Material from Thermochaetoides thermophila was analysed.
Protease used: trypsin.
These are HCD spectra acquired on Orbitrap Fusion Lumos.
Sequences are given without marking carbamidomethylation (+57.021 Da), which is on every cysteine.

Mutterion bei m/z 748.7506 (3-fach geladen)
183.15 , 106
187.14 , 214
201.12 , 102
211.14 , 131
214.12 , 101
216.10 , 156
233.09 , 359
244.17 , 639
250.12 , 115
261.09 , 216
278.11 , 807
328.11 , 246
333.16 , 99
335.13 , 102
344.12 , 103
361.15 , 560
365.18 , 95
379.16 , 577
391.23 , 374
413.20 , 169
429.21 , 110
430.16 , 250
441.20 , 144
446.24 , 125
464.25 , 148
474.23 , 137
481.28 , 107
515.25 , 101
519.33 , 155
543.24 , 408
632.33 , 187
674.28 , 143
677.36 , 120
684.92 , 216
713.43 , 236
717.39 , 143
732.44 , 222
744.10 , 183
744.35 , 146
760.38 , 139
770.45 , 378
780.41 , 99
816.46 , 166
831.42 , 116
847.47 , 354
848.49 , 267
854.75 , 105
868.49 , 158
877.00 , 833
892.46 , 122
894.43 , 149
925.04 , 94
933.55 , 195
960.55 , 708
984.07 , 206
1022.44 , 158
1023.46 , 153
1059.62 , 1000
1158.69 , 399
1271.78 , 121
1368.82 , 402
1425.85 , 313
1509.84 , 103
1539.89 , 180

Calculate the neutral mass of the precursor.
2243.230 Da, from (m/z − 1.00728) × 3.

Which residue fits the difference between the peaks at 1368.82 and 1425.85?
A gap of 57.03 fits glycine (G), residue mass 57.02.

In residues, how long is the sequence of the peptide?
Residues: 21.

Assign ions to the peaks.
244.17,y2 +PK
391.23,y3 +F
519.33,y4 +K
732.44,y6 +NV
847.47,y7 +D
960.55,y8 +L
1059.62,y9 +V
1158.69,y10 +V
1271.78,y11 +L
1368.82,y12 +P
684.92,y12^2
1425.85,y13 +G
713.43,y13^2
1539.89,y14 +N
770.45,y14^2
848.49,y16^2 +GV
877.00,y17^2 +G
933.55,y18^2 +I
984.07,y19^2 +T
278.11,b2 +YN
379.16,b3 +T
868.49,y17-NH3^2
925.04,y18-NH3^2
261.09,b2-NH3
361.15,b3-H2O
474.23,b4-H2O
250.12,a2
183.15,int(PL-CO)
211.14,int(PL)
214.12,int(VN)
216.10,int(NT)

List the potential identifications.
YNTIGGVNGPLVVLDNVKFPK
Est. probability: 99%
Not ruled out: none in contention

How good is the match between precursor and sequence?
The m/z should be 748.7511 in theory, so the error is -0.6 ppm.

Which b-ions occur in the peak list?
b2 and b3.

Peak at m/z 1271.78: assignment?
The identity of the m/z 1271.78 peak is y11: the last 11 residues (LVVLDNVKFPK), charge 1+.